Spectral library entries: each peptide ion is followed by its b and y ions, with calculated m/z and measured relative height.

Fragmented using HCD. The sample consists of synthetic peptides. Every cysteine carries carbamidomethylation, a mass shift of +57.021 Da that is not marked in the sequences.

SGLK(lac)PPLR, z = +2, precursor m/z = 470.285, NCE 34
	482.309 [100] = y4
	682.425 [23] = y5
	175.119 [12] = y1
	385.256 [7] = y3
	258.145 [7] = b3
	341.716 [5] = y5^2
	795.509 [4] = y6
	241.658 [3] = y4^2
	145.061 [3] = b2
	288.203 [2] = y2
	458.261 [2] = b4
	852.530 [1] = y7
	555.314 [1] = b5

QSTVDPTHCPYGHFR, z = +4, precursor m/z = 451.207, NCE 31
	424.529 [100] = y10^3
	175.119 [57] = y1
	537.240 [47] = y8^2
	462.872 [40] = y11^3
	516.268 [37] = y4
	776.384 [36] = y6
	636.291 [32] = y10^2
	693.804 [29] = y11^2
	230.127 [27] = y3^2
	322.187 [24] = y2
	587.764 [20] = y9^2
	468.711 [15] = y7^2
	258.638 [12] = y4^2
	358.496 [12] = y8^3
	388.696 [9] = y6^2
	216.098 [9] = b2
	936.414 [8] = y7
	679.331 [6] = y5
	392.179 [6] = y9^3
	743.338 [5] = y12^2
	495.895 [4] = y12^3
	529.577 [2] = y13^3
	1073.473 [2] = y8
	531.241 [1] = b5
	1174.521 [1] = y9
	1386.601 [1] = y11

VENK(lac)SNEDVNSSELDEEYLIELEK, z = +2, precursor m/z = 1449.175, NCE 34
	389.239 [100] = y3
	518.282 [100] = y4
	543.277 [92] = b4
	229.118 [73] = b2
	631.366 [70] = y5
	147.113 [70] = y1
	744.450 [46] = y6
	343.161 [46] = b3

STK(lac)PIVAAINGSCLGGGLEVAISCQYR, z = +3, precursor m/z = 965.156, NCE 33
	1409.684 [100] = y13
	175.119 [97] = y1
	1352.663 [82] = y12
	389.203 [62] = b3
	840.483 [48] = b8
	769.445 [48] = b7
	698.408 [48] = b6
	1295.641 [44] = y11
	338.182 [35] = y2
	599.340 [35] = b5
	466.241 [22] = y3
	953.567 [19] = b9
	885.419 [14] = y16^2
	420.745 [14] = b8^2
	619.814 [14] = y10^2

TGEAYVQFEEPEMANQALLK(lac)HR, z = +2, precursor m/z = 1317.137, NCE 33
	1479.774 [100] = y12
	359.156 [28] = b4
	512.294 [25] = y3
	522.219 [25] = b5
	1253.678 [23] = y10
	175.119 [23] = y1
	288.119 [21] = b3
	312.178 [21] = y2
	1608.816 [19] = y13
	1737.859 [17] = y14
	1051.601 [17] = y8
	1122.638 [16] = y9
	625.378 [15] = y4
	1884.927 [15] = y15
	159.076 [12] = b2
	937.558 [11] = y7
	809.499 [10] = y6
	738.462 [9] = y5
	621.288 [9] = b6
	749.346 [7] = b7